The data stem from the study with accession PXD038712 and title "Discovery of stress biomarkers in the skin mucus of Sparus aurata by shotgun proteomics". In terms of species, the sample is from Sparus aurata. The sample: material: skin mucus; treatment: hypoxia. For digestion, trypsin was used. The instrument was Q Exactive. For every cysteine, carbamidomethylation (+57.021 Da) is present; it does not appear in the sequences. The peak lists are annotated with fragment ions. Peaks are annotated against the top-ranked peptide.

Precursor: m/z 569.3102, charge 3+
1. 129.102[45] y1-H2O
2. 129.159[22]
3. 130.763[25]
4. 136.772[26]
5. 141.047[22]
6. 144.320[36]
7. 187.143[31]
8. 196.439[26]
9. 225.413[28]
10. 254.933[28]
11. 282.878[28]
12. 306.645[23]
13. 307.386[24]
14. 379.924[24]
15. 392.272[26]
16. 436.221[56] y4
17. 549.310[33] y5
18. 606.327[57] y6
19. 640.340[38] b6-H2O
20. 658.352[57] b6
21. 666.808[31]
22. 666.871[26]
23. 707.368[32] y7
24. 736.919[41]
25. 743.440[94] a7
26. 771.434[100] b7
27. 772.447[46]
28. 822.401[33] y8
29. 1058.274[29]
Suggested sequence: ADRTLTLIDTGIGMTK (confidence 90%)
Matched intensity: 50%
Residues whose order the peaks leave open: A1-T6, G13-K16